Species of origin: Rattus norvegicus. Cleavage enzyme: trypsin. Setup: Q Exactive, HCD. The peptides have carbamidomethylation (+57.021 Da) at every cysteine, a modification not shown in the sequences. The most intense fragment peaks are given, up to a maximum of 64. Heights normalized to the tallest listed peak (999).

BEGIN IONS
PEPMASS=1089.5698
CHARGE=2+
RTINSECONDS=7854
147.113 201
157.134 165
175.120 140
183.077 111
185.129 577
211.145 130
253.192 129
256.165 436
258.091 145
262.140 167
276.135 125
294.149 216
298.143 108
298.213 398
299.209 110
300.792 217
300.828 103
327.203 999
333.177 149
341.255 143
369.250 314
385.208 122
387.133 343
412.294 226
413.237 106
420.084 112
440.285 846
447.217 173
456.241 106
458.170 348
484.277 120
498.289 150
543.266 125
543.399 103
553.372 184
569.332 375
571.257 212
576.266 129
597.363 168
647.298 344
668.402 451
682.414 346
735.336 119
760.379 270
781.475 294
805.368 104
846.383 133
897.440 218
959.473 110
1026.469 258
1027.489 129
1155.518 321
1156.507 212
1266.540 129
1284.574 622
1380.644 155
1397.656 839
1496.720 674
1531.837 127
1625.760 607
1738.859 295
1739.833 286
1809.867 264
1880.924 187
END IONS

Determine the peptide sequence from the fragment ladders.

From precursor m/z 1089.5698 and charge 2+, the neutral mass comes to 2177.125 Da.

Reading the y ions from the C-terminus, with water plus a proton (19.018) as the start:
y1 147.113: +128.095 = K
y2 262.140: +115.027 = D
y3 333.177: +71.037 = A
y4 447.217: +114.040 = N
y5 576.266: +129.049 = E
y6 647.298: +71.032 = A
y7 760.379: +113.081 = L/I
y8 897.440: +137.061 = H
y9 1026.469: +129.029 = E
y10 1155.518: +129.049 = E
y11 1284.574: +129.056 = E
y12 1397.656: +113.082 = L/I
y13 1496.720: +99.064 = V
y14 1625.760: +129.040 = E
y15 1738.859: +113.099 = L/I
y17 1880.924: +142.065 = tentatively A + A
From the final y ion to the whole peptide (MH+): 297.21 = unidentified residues

Reading from the N-terminal end, the b series starts at a proton (1.007):
b2 185.129: +184.122 = a gap that may be A + L/I (this step gives no order)
b3 298.213: +113.084 = L/I
b4 369.250: +71.037 = A
b5 440.285: +71.035 = A
b6 553.372: +113.087 = L/I
b7 682.414: +129.042 = E
b8 781.475: +99.061 = V
b(n) 1531.837: +750.362 = unidentified residues

These steps get as far as [gap 184.122]LAALEVLEEEHLAENADK, leaving the gaps open. Mass does not tell L from I, so L stands for either.

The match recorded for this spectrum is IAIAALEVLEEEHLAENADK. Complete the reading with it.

IA accounts for the 184.122 gap (calc. 184.121).
Total: 2177.122 Da calculated, 2177.125 Da from the precursor.

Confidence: almost certain, 99%
Ions assigned:
147.113	y1
157.134	a2
185.129	b2
256.165	int AIA
262.140	y2
298.213	b3
327.203	int AIAA
333.177	y3
341.255	a4
369.250	b4
385.208	int AALE
412.294	a5
413.237	int ALEV
440.285	b5
447.217	y4
553.372	b6
576.266	y5
647.298	y6
682.414	b7
760.379	y7
781.475	b8
897.440	y8
1026.469	y9
1155.518	y10
1266.540	y11-H2O
1284.574	y11
1380.644	y12-NH3
1397.656	y12
1496.720	y13
1531.837	b14
1625.760	y14
1738.859	y15
1809.867	y16
1880.924	y17